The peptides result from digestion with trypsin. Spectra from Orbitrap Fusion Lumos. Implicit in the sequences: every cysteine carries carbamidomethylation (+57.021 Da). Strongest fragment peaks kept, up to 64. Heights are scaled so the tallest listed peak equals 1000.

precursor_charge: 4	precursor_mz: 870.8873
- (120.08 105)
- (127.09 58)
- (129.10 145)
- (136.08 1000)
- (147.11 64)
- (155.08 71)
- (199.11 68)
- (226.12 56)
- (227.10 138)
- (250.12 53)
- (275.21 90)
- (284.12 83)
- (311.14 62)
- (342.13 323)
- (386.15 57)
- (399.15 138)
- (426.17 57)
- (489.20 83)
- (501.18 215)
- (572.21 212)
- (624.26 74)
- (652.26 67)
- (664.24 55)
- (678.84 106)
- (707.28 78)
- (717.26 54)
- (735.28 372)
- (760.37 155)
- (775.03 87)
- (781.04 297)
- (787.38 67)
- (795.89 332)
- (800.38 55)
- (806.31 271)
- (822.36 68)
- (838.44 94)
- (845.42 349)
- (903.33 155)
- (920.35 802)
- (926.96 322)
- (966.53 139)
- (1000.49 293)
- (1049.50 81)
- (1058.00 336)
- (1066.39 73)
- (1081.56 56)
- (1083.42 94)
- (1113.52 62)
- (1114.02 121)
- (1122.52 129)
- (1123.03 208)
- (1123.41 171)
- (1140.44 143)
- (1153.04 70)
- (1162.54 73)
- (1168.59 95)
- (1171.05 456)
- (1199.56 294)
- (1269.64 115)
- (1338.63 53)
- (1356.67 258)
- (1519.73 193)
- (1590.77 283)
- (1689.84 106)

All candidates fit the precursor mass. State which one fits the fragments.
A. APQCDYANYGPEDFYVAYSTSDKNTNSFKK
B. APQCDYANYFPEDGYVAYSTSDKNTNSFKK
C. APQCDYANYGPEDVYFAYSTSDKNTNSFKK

A
Series b and y, matched ions: 28 for A, 22 for B and 25 for C.

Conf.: fairly high, 90%
Not ruled out: PAQCDYANYGPEDFYVAYSTSDKNTNSFKK (very low, 5%)
Fragment matches for the first candidate: {"147.11": "y1", "275.21": "y2", "838.44": "y7", "966.53": "y8", "1081.56": "y9", "1168.59": "y10", "1269.64": "y11", "1356.67": "y12", "678.84": "y12^2", "1519.73": "y13", "760.37": "y13^2", "1590.77": "y14", "795.89": "y14^2", "1689.84": "y15", "845.42": "y15^2", "926.96": "y16^2", "1000.49": "y17^2", "1058.00": "y18^2", "1122.52": "y19^2", "1171.05": "y20^2", "781.04": "y20^3", "1199.56": "y21^2", "572.21": "b5", "735.28": "b6", "806.31": "b7", "920.35": "b8", "1083.42": "b9", "1140.44": "b10", "129.10": "y1-18", "787.38": "y14-17^2", "1049.50": "y18-17^2", "1113.52": "y19-18^2", "1114.02": "y19-17^2", "1162.54": "y20-17^2", "717.26": "b6-18", "903.33": "b8-17", "1066.39": "b9-17", "1123.41": "b10-17", "707.28": "a6", "127.09": "int GP-28", "155.08": "int GP", "199.11": "int PE-28", "226.12": "int PQ", "227.10": "int PE", "284.12": "int GPE", "311.14": "int FY", "342.13": "int PED", "386.15": "int PQC", "399.15": "int GPED", "426.17": "int DFY", "489.20": "int PEDF", "501.18": "int PQCD", "652.26": "int PEDFY", "664.24": "int PQCDY", "120.08": "Imm-F", "136.08": "Imm-Y", "1123.03": "y19^2 M+1"}